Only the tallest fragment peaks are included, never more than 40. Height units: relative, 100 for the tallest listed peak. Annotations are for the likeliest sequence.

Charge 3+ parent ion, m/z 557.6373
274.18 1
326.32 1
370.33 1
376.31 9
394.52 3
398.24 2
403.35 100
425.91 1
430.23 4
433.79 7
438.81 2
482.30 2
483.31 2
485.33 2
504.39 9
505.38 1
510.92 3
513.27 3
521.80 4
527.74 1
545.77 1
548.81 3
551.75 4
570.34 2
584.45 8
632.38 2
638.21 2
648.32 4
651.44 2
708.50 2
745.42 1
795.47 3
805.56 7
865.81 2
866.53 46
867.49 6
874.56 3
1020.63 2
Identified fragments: 376.31 [y1], 398.24 [b5^2], 403.35 [y5^2], 433.79 [b6^2], 504.39 [y2], 510.92 [b8^2], 551.75 [p-H2O^3], 584.45 [b9^2], 795.47 [b5], 805.56 [y5], 866.53 [b6], 867.49 [b6+i], 1020.63 [b8]
Call: (+229.16)-MATDFAPGFQK(+229.16)
ID confidence: high, 99%
Modifications: a TMT 6/10/11-plex tag on the N-terminus and a TMT 6/10/11-plex tag on K11; Chemical formula: C71[13C]8H121N15[15N]2O20S; Theoretical neutral mass: 1669.8904 Da; Precursor mass error: -0.2 ppm; Explained intensity: 80%; Bond coverage: 5 of 10; Protein match: Importin-5 (IPO5, O00410); Taxon: Homo sapiens; Neutral mass: 1669.890 Da

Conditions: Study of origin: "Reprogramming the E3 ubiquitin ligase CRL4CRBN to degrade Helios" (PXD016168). In terms of species, the sample is from Homo sapiens. The sample: run type: fraction series; strain: Jurkat; material: cells; health: T-cell acute lymphoblastic leukemia cell line; time: 4 hours; tmt channels: vehicle (DMSO) x3, ALV1 1 µM, ALV2 1 µM; fraction: 14. The digestion used trypsin. Mass spectrometer Orbitrap Fusion Lumos, fragmentation CID. Fragment masses are of low resolution, good to about 0.5 m/z.